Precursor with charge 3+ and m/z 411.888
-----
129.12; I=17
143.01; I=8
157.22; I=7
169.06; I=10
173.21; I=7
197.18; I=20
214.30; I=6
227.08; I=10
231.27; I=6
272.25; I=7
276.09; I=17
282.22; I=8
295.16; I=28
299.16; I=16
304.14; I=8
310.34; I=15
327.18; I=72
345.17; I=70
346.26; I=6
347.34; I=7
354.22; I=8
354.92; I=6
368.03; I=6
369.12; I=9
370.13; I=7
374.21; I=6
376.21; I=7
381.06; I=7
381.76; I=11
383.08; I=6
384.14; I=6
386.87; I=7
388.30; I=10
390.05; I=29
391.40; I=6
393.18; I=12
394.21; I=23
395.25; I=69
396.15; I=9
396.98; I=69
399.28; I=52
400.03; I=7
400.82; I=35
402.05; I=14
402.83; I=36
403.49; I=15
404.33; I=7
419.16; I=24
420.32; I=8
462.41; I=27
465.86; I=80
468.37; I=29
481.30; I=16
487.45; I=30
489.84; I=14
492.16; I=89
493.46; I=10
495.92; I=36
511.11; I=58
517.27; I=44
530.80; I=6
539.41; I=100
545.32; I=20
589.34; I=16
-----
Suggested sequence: [+57.0215]-VFDPEGKGSLK
Chance of being right: 70%
Peak identities: a1 or y1-H2O 129.12 | b1 157.22 | a2 276.09 | y6^2 295.16 | b2 304.14 | y3 347.34 | b3 419.16 | b3+i 420.32 | y9^2 465.86 | y10^2 539.41 | y6 589.34

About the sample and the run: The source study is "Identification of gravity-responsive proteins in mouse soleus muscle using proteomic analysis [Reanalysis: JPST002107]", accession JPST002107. Organism: Mus musculus. Proteolysis was carried out with trypsin. For these measurements the instrument was LTQ Orbitrap Elite and fragmentation was done by CID. Low-resolution MS/MS; allow 0.5 m/z on fragment masses.